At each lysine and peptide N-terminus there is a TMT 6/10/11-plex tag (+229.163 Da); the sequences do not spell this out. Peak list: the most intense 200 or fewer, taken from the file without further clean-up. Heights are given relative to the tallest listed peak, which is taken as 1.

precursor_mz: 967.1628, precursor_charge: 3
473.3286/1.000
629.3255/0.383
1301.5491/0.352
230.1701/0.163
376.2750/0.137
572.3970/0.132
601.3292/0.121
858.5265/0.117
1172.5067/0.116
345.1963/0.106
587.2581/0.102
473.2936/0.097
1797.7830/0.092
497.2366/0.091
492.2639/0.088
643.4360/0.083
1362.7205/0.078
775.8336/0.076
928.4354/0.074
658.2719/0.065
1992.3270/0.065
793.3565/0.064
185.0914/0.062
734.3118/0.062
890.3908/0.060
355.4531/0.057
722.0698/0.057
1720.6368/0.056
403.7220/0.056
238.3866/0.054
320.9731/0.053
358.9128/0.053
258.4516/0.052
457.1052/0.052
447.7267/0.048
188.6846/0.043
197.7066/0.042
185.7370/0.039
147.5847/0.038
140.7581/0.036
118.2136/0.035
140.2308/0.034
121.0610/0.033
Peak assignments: y1 (376.2750), y2 (473.3286), y3 (572.3970), y4 (643.4360), y6 (858.5265), b1 (345.1963), b2 (492.2639), b3 (629.3255), b6 (928.4354), b8 (1172.5067), b9 (1301.5491), b11-18^2+ (734.3118), b14-18 (1797.7830), a3 (601.3292), int PS (185.0914), tag ion (230.1701)
Peptide candidates:
1. DFHPSDEDEPSTQTILSQAVPK: secure, 99%
Chemical formula: C121[13C]8H201N29[15N]2O44 | Intensity explained: 67% | Bond coverage: 11 of 21 | From protein: Torsin-1A-interacting protein 1 (TOR1AIP1, A0A8I3MKN8) | Residues: 155-176 | Species: Canis lupus | Precursor neutral mass: 2898.467 Da

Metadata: This sample is of Canis lupus familiaris origin. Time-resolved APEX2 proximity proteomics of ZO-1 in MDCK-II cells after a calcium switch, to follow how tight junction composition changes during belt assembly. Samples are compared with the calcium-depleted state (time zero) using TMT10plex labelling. Peptides were produced with trypsin as the protease. Instrument: Orbitrap Fusion Lumos.